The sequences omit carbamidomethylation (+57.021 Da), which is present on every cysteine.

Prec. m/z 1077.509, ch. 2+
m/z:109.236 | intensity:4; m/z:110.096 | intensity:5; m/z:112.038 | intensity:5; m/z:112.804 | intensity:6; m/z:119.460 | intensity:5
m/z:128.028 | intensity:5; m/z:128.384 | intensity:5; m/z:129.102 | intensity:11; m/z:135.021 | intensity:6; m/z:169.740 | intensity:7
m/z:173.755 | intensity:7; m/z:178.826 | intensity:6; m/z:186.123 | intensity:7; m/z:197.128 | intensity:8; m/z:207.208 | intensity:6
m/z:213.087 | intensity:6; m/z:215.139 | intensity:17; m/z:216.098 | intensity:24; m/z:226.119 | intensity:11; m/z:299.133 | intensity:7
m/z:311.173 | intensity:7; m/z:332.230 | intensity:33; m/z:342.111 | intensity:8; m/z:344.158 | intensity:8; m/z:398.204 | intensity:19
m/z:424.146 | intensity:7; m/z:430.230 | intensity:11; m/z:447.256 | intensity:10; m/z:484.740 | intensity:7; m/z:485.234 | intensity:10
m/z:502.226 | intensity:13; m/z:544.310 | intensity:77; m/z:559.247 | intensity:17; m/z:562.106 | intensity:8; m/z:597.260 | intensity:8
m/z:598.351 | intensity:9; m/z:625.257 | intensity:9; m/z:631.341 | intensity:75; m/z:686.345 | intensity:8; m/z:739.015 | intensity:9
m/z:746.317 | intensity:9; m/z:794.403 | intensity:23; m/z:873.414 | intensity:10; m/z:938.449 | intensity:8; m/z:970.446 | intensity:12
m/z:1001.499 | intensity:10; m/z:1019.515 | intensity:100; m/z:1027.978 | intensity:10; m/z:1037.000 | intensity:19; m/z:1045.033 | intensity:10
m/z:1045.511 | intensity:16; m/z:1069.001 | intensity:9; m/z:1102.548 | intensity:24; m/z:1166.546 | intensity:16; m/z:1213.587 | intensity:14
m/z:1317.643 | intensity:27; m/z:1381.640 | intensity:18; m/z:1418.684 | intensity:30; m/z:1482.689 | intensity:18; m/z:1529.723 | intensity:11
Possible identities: {"LTNTNQTSQM(+15.99)PQYSPDGKK": "firm"}
PTMs: oxidation on M10
Formula: C89H144N26O34S
Theoretical neutral mass: 2153.0059 Da
Bonds covered: 11 of 18
Neutral mass: 2153.003 Da
Order not fixed by the main ion series: L1-T2, N3-T4, N5-Q6, S8-Q9, P11-Q12, G17-K19
Annotation: y1-H2O 129.10, int. GK 186.12, b2-H2O 197.13, int. PD 213.09, b2 215.14, int. TN 216.10, int. PQ 226.12, b3-H2O 311.17, y3 332.23, int. TNQ 344.16, int. PDGK 398.20, b4 430.23, y4 447.26, y5 544.31, y6 631.34, y7 794.40, y17-CH4SO++ 938.45, y17++ 970.45, y9-H2O 1001.50, y9 1019.52, prec-CH4SO++ 1045.51, prec-NH3++ 1069.00, y10-CH4SO 1102.55, y10 1166.55, y12-CH4SO 1317.64, y12 1381.64, y13-CH4SO 1418.68, y13 1482.69

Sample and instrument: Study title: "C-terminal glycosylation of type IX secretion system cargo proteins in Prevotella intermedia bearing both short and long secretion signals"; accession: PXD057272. Sample: Prevotella intermedia ATCC 25611 = DSM 20706. Anaerobic culture 24 h; membrane, vesicle and culture fluid fractions; partial TFMS deglycosylation; SDS-PAGE into 12 gel segments, in-gel trypsin digestion; nanoLC-MS/MS on Orbitrap Fusion Lumos with FAIMS (-25/-45 V), HCD and targeted CID. Sample conditions: strain: ATCC 25611; medium: brain-heart infusion and tryptic soy broth with hemin, vitamin K and cysteine; time: 24 h growth. The proteins underwent trypsin digestion. Recorded on Orbitrap Fusion Lumos.